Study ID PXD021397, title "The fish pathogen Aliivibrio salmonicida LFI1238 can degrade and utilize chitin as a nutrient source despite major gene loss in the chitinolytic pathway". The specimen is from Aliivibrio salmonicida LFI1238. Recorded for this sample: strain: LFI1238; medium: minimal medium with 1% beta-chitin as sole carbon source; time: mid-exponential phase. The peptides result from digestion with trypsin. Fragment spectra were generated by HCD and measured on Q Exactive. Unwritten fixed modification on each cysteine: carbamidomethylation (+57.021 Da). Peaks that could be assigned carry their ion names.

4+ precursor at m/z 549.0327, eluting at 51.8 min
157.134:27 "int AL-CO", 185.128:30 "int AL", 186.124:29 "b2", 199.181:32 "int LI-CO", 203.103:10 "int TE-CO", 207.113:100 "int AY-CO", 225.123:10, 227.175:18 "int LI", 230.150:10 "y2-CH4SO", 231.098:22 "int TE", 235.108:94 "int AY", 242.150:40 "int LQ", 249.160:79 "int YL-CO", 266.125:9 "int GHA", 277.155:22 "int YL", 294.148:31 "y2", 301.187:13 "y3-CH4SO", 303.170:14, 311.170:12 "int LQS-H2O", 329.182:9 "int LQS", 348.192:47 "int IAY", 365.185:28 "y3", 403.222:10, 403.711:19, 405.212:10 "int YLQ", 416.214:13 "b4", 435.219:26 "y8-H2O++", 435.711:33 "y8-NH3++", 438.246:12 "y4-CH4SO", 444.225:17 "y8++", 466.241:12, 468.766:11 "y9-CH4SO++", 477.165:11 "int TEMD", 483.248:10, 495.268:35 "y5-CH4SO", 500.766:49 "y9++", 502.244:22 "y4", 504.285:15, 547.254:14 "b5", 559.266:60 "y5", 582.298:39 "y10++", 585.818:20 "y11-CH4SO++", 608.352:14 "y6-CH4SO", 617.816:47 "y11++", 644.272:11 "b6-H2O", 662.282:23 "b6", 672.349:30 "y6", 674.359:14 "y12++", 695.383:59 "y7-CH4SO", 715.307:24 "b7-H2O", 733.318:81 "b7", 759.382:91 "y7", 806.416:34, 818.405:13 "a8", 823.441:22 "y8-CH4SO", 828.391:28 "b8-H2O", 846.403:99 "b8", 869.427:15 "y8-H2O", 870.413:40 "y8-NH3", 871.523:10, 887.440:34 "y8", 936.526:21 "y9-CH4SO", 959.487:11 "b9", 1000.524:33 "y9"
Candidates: {"GKTEMDALIAYLQSLGHAM[+15.9949]K": "firm, 99%"}
PTMs: oxidation on M19; Theoretical neutral mass: 2192.0970 Da; Intensity explained: 93%; From protein: Mono-heme cytochrome c (fixO, B6ELT1); Taxon: Aliivibrio salmonicida; Observed mass: 2192.102 Da